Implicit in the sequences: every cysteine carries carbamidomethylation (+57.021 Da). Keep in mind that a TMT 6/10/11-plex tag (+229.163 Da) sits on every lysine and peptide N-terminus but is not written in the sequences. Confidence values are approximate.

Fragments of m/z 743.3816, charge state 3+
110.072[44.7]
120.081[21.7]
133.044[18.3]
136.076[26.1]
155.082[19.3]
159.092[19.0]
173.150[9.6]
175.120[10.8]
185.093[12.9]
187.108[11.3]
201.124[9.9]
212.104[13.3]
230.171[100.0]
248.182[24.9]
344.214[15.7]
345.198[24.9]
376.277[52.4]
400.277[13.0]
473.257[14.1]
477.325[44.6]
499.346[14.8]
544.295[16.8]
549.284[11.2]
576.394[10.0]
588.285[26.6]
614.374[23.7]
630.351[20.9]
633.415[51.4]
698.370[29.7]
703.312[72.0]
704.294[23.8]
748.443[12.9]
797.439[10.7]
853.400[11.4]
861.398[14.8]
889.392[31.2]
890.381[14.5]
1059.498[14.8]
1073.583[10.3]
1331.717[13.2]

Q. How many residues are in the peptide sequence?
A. 16 amino acid residues.

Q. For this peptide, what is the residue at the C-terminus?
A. K, lysine.

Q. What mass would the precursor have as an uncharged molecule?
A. Computed: 2227.123 Da. Method: (m/z − 1.00728) × 3.

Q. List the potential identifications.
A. DQN(deam)DWIGPPNNNGVTK, 95%

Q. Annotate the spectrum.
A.
376.277: y1
477.325: y2
576.394: y3
633.415: y4
345.198: b1
473.257: b2
588.285: b3
703.312: b4
889.392: b5
1059.498: b7
861.398: a5
159.092: imm. W
230.171: whole tag
890.381: b5 isotope

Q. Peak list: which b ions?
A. b1, b2, b3, b4, b5 and b7.

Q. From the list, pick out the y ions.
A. y1, y2, y3 and y4.

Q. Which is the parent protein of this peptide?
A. Pancreatic alpha-amylase 2a5 (Amy2a5, P00688), residues 365 to 380.